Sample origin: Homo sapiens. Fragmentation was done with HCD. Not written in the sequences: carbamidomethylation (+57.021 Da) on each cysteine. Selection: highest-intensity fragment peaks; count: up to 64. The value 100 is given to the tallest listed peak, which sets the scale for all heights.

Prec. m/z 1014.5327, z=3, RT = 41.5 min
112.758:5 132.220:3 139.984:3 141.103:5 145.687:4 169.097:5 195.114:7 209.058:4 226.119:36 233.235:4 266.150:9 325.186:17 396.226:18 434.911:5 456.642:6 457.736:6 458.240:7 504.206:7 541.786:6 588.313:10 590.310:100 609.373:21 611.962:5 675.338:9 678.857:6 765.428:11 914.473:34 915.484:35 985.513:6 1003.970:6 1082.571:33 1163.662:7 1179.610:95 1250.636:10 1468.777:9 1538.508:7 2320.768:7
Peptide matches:
- KIGNPVPYNEGLGQPQVAPPAPAASPAASSR: high, 90%
Chemical formula: C134H213N39O42
Calculated mass: 3040.5730 Da
Matched intensity: 83%
Cleavages seen: 8 of 30
Protein match: Replication protein A 70 kDa DNA-binding subunit (RPA1, P27694)
Residues: 111-141
Order taken from the database: K1-V6, P7-V17, P22-A24, P26-R31
Assignments: y13^2 (590.310), y13 (1179.610), int(QP) (226.119), y10 iso1 (915.484), y10 (914.473), y12 (1082.571), b6 (609.373), b4-NH3 (396.226), int(PQV) (325.186), y14 (1250.636), y6 (588.313), y7 (675.338), int(APP) (266.150), int(PYNE) (504.206), int(PP) (195.114), y11 (985.513), y10^2 (457.736), y12^2 (541.786), b3-H2O^2 (141.103), int(AP) (169.097)